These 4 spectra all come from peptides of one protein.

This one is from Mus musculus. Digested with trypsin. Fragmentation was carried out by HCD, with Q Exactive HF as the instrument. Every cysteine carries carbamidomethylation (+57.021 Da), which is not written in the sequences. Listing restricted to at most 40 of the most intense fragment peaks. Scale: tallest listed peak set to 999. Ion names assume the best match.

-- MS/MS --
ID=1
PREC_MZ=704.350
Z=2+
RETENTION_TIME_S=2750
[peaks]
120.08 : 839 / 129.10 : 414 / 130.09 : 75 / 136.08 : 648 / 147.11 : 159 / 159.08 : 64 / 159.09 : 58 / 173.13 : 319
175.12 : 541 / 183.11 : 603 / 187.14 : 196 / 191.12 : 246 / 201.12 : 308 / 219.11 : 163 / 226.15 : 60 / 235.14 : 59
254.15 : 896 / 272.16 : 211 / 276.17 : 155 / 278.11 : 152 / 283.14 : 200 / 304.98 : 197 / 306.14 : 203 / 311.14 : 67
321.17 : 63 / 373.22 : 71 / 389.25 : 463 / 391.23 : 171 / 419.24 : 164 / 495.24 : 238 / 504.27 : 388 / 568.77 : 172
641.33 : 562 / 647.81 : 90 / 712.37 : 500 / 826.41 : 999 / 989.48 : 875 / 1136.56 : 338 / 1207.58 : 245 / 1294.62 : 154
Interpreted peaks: y(1) +R = 175.12 | y(2) +T = 276.17 | y(3) +L = 389.25 | y(4) +D = 504.27 | y(5) +H = 641.33 | y(6) +A = 712.37 | y(7) +N = 826.41 | y(8) +Y = 989.48 | y(8)++ = 495.24 | y(9)++ +F = 568.77 | y(10) +A = 1207.58 | y(11) +S = 1294.62 | y(11)++ = 647.81 | b(2) +LS = 201.12 | b(3) +A = 272.16 | b(2)-H2O = 183.11 | b(3)-H2O = 254.15 | a(2) = 173.13 | SA internal = 159.08 | AF-CO internal = 191.12 | AF internal = 219.11 | YN internal = 278.11 | FY-CO internal = 283.14 | SAF internal = 306.14 | FY internal = 311.14 | imm. F = 120.08 | imm. Y = 136.08
Shortlist:
1) LSAFYNAHDLTR (99%)

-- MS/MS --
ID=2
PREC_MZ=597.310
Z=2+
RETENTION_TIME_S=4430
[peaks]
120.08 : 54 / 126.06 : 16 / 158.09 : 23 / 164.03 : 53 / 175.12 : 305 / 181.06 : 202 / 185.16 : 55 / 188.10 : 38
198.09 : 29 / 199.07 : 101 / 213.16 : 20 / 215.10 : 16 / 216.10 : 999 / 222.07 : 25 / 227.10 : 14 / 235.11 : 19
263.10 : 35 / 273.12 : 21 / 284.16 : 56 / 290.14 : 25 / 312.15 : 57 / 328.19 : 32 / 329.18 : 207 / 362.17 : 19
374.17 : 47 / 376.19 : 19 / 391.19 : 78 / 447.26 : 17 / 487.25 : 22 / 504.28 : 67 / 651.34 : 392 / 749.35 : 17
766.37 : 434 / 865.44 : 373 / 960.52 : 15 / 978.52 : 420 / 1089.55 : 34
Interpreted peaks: y(1) +R = 175.12 | y(2) +D = 290.14 | y(3) +T = 391.19 | y(4) +L = 504.28 | y(5) +F = 651.34 | y(6) +D = 766.37 | y(7) +V = 865.44 | y(8) +L = 978.52 | b(2) +SQ = 216.10 | b(3) +L = 329.18 | y(1)-NH3 = 158.09 | y(2)-NH3 = 273.12 | y(3)-NH3 = 374.17 | y(4)-NH3 = 487.25 | y(6)-NH3 = 749.35 | y(8)-H2O = 960.52 | y(9)-NH3 = 1089.55 | b(2)-H2O = 198.09 | b(2)-NH3 = 199.07 | b(3)-NH3 = 312.15 | a(2) = 188.10 | LV-CO internal = 185.16 | LV internal = 213.16 | VD internal = 215.10 | DF-CO internal = 235.11 | DF internal = 263.10 | LVD internal = 328.19 | VDF internal = 362.17 | DFL internal = 376.19 | imm. F = 120.08
Shortlist:
1) SQLVDFLTDR (99%)

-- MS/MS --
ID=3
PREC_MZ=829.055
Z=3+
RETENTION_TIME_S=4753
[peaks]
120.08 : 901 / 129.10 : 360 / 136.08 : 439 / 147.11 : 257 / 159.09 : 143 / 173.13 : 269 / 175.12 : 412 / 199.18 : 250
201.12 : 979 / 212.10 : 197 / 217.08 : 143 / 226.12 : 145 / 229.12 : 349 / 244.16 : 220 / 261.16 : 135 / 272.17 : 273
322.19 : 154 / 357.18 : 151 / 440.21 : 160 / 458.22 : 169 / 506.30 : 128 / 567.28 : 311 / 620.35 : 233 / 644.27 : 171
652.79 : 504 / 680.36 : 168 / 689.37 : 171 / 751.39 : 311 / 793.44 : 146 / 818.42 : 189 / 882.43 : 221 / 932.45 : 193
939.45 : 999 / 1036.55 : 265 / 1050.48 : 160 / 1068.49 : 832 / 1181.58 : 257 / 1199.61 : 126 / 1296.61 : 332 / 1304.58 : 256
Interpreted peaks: y(1) +R = 175.12 | y(2) +F = 322.19 | y(4) +AI = 506.30 | y(5) +N = 620.35 | y(6) +M = 751.39 | y(7) +M = 882.43 | y(8) +G = 939.45 | y(9) +E = 1068.49 | y(10) +I = 1181.58 | y(11) +D = 1296.61 | b(5) = 689.37 | b(6) +E = 818.42 | b(7) +N = 932.45 | b(10) +QED = 1304.58 | b(10)++ = 652.79 | y(9)-H2O = 1050.48 | b(7)-NH3++ = 458.22 | DI-CO internal = 201.12 | DI internal = 229.12 | IF internal = 261.16 | imm. F = 120.08
Shortlist:
1) RKEFQENQEDIEGMMNAIFR (99%)

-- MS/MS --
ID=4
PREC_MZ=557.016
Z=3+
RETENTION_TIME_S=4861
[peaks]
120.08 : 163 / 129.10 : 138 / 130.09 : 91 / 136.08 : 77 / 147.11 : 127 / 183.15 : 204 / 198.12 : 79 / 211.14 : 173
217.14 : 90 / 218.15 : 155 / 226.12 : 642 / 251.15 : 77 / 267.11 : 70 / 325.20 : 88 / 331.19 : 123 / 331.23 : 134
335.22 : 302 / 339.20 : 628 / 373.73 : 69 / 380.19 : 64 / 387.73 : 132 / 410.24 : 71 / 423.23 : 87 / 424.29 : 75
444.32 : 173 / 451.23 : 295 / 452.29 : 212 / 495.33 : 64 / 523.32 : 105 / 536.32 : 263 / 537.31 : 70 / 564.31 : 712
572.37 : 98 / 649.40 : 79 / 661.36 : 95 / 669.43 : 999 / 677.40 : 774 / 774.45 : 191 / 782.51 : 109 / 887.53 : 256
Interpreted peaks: y(1) +K = 147.11 | y(2) +A = 218.15 | y(3) +L = 331.23 | y(4) +L = 444.32 | y(5) +Q = 572.37 | y(6) +P = 669.43 | y(6)++ = 335.22 | y(7) +L = 782.51 | b(4) = 451.23 | b(4)++ = 226.12 | b(5) +L = 564.31 | b(6) +I = 677.40 | b(6)++ = 339.20 | b(7) +P = 774.45 | b(7)++ = 387.73 | b(8) +L = 887.53 | y(1)-H2O = 129.10 | y(1)-NH3 = 130.09 | a(4) = 423.23 | a(5) = 536.32 | a(6) = 649.40 | IP-CO internal = 183.15 | IP internal = 211.14 | HL internal = 251.15 | EH internal = 267.11 | EHL internal = 380.19 | LLPQ internal = 452.29 | PQLLA internal = 523.32
Shortlist:
1) LAEHLIPLLPQLLAK (99%)

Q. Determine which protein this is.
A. Cohesin subunit SA-3 (Stag3, O70576).

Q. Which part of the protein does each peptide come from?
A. RKEFQENQEDIEGMMNAIFR (302-321), LAEHLIPLLPQLLAK (591-605), SQLVDFLTDR (683-692), LSAFYNAHDLTR (721-732).

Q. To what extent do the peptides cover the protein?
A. The covered part amounts to 57 of 1240 residues (5%).